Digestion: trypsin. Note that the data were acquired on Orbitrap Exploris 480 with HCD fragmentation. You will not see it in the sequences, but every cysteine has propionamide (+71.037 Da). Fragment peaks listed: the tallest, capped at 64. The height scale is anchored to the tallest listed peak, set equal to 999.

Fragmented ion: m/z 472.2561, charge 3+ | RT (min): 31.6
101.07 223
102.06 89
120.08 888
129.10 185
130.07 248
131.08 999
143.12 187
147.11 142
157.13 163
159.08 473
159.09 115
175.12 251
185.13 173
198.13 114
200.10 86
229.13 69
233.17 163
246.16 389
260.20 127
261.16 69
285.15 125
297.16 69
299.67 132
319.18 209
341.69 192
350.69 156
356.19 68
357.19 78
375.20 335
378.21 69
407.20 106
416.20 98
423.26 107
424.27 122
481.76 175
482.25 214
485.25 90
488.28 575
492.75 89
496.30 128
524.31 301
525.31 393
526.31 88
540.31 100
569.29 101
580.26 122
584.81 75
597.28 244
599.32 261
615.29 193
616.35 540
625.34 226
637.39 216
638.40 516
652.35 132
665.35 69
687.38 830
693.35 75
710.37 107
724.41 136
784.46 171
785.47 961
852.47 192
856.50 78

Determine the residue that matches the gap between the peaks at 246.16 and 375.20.
The separation is 129.04, consistent with glutamate (E) at residue mass 129.04.

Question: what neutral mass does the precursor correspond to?
1413.746 Da = 3 × (m/z − 1.00728).

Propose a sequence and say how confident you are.
EGKNWLAQLEAR
Reliability: 0.99
Next best: none in contention

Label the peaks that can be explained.
mz,ion
101.07,Q immonium
102.06,a1
159.08,a2
159.09,W immonium
175.12,y1
246.16,y2
297.16,b3-H2O
299.67,y5-H2O++
357.19,y3-H2O
375.20,y3
485.25,internal NWLA
488.28,y4
597.28,b5-H2O
599.32,y5-NH3
615.29,b5
616.35,y5
687.38,y6
710.37,b6-H2O

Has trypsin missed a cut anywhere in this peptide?
1, after K3.

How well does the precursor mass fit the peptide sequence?
Calculation gives m/z 472.2528, hence an error of +7.1 ppm.